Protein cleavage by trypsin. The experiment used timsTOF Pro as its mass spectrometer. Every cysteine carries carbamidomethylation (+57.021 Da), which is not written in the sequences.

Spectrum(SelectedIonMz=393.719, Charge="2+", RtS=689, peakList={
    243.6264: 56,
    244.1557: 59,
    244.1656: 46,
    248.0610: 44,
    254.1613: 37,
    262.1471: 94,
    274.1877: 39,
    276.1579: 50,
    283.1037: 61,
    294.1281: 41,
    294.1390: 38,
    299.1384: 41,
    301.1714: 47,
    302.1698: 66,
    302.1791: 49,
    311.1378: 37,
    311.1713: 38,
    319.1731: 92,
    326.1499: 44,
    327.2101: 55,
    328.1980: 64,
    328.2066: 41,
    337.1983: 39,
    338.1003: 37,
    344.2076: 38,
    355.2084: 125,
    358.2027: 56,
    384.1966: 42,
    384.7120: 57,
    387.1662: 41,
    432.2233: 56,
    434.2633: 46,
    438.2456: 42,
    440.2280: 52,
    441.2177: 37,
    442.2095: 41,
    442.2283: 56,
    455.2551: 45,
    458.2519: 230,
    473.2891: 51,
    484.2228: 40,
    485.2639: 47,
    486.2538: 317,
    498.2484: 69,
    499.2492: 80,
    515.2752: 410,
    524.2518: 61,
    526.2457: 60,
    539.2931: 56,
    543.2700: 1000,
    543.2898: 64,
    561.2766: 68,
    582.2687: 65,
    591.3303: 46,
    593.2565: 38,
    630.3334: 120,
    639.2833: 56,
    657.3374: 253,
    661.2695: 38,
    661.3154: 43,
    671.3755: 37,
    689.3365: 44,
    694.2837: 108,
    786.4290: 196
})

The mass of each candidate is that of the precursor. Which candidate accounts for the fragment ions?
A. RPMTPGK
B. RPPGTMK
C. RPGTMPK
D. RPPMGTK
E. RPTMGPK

E fits best. Matches among the b and y ions: 4 for A, 2 for B, 4 for C, 2 for D and 8 for E.

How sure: fairly confident
Ion assignments: y2+ (244.1656), y4+ (432.2233), y6+ (630.3334), b2+ (254.1613), b3+ (355.2084), b4+ (486.2538), b4++ (243.6264), b5+ (543.2700), b3-H2O+ (337.1983), b5-NH3+ (526.2457), a3+ (327.2101), a4+ (458.2519), a5+ (515.2752), precursor-H2O++ (384.7120), precursor+ (786.4290), internal PTMG (387.1662), internal PTMGP (484.2228)